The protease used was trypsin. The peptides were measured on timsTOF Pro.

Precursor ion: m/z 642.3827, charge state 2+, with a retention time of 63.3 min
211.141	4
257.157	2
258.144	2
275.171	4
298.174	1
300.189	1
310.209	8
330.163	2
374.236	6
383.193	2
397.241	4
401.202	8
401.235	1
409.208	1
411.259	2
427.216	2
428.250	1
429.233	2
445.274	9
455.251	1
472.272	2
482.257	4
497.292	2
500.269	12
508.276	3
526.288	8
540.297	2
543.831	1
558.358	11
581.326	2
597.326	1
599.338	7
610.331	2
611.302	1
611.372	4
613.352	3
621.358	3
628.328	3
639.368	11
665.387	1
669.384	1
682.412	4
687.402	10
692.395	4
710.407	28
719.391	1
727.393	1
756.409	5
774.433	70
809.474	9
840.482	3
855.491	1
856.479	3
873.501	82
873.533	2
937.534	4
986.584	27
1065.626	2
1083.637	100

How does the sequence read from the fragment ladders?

Precursor m/z = 642.3827, charge = 2+, neutral mass = 1282.751 Da.

The y ladder begins at 19.018 (water plus a proton) and is read from the C-terminus:
y2 275.171: +256.153 = a gap that fits K + Q (order open)
y3 374.236: +99.065 = V
y4 445.274: +71.038 = A
y5 558.358: +113.084 = L/I
y6 687.402: +129.044 = E
y7 774.433: +87.031 = S
y8 873.501: +99.068 = V
y9 986.584: +113.083 = L/I
y10 1083.637: +97.053 = P
Last y -> MH+ (whole peptide): 200.12 = a gap that fits L/I + S, or T + V (order open)

With a proton (1.007) as the starting point, the b ladder from the N-terminus reads:
b(n) 298.174: +297.167 = a stretch that the mass alone does not identify
b(n) 411.259: +113.085 = L/I

What the steps support is [200.12]PLVSELAV[256.153]; they leave the rest open. Mass does not tell L from I, so L stands for either.

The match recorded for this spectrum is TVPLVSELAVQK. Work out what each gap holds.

The gap of 200.12 is TV, calculated 200.116.
The gap of 256.153 is QK, calculated 256.154.
Its calculated mass is 1282.750 Da, and the precursor gives 1282.751.

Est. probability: 99%
Peaks accounted for:
275.171 → y2
374.236 → y3
445.274 → y4
558.358 → y5
687.402 → y6
774.433 → y7
873.501 → y8
986.584 → y9
1083.637 → y10
298.174 → b3
411.259 → b4
258.144 → y2-NH3
428.250 → y4-NH3
669.384 → y6-H2O
855.491 → y8-H2O
856.479 → y8-NH3
1065.626 → y10-H2O
211.141 → int PL
300.189 → int LVS
310.209 → int VPL
330.163 → int SEL
397.241 → int PLVS
401.202 → int SELA
429.233 → int LVSE
526.288 → int PLVSE
639.368 → int PLVSEL